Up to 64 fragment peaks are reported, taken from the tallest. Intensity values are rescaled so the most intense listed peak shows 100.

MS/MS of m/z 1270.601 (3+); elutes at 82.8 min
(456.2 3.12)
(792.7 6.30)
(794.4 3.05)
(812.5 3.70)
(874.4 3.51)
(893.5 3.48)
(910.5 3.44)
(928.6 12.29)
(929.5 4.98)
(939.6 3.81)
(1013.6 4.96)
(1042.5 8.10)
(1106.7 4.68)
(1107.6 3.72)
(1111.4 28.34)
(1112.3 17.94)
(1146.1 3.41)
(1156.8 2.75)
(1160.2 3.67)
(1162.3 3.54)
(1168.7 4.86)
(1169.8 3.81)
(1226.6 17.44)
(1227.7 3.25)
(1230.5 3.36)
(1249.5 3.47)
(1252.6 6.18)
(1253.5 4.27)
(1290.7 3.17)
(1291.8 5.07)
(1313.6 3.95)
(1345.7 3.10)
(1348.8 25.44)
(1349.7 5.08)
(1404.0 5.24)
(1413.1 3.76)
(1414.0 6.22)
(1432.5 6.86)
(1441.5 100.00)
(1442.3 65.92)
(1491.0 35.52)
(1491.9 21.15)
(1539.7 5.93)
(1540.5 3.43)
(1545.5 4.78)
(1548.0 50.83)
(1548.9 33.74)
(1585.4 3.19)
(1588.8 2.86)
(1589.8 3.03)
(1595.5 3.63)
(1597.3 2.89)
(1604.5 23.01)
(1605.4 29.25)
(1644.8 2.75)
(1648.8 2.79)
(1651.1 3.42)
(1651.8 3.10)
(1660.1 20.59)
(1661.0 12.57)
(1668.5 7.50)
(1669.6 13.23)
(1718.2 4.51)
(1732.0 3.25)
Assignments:
b(5)-H2O: 456.2
b(9)-H2O: 910.5
b(9): 928.6
b(9) iso1: 929.5
y(17)(2+): 1013.6
y(19)(2+): 1111.4
y(21)(2+): 1226.6
y(11)-NH3: 1252.6
y(11)-NH3 iso1: 1253.5
y(23)(2+): 1348.8
y(24)(2+): 1413.1
y(25)(2+): 1441.5
y(26)(2+): 1491.0
y(27)(2+): 1548.0
b(15): 1588.8
b(15) iso1: 1589.8
y(28)(2+): 1604.5
b(30)(2+): 1644.8
y(29)-H2O(2+) or y(29)-NH3(2+): 1660.1
y(15): 1732.0
Best candidate: DGTTVQLNVGEDEDDPVFFFSDLLIHLAAEQ[Deamidated]MDK
Certainty: 0.75
Precursor neutral mass: 3808.781 Da

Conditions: Synthetic consortia of gut-derived bacteria were grown as single cultures, pairwise cultures and four-member communities in YCFA medium with wheat straw fiber or fructose as the carbon source. Proteomes of cell pellets and supernatants were profiled to test how community partners, versus carbon source, shape each species' protein abundance and functional overlap. Recorded for this sample: medium: YCFA medium. Digestion protease: trypsin. Peptides were fragmented with CID. MS2 resolution: low (0.5 m/z tolerance).